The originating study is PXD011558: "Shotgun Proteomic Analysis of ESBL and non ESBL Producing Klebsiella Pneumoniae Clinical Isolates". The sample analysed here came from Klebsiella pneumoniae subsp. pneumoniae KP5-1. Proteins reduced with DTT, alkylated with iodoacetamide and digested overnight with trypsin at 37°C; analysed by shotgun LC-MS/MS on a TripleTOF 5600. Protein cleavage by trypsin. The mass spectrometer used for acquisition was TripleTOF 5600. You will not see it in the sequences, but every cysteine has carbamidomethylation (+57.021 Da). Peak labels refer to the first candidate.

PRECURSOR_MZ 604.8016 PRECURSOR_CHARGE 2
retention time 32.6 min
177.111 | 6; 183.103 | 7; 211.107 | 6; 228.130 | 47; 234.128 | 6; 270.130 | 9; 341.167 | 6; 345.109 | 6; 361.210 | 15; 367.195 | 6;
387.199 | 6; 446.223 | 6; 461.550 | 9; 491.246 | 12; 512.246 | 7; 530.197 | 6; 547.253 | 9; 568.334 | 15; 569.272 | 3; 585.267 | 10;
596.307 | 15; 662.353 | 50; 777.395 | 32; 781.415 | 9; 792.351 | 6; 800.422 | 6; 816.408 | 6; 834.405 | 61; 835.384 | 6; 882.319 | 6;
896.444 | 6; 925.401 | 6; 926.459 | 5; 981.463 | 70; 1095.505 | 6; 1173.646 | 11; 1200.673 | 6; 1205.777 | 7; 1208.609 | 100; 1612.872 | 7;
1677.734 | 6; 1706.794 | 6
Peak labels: y3 (361.210), y6 (662.353), y7 (777.395), y8 (834.405), y9 (981.463), y9 2+ (491.246), y10 (1095.505), b2 (228.130), b5 (547.253), y8-H2O (816.408), b2-NH3 (211.107), b5-NH3 (530.197), precursor-NH3 2+ (596.307)
Peptide candidates:
* LNFGDGPFSVR (99%)
PTMs: none
Chemical formula: C55H81N15O16
Monoisotopic mass: 1207.5986 Da
Bonds covered: 6 of 10
Measured neutral mass: 1207.589 Da
Residues whose order the peaks leave open: G6-F8, S9-R11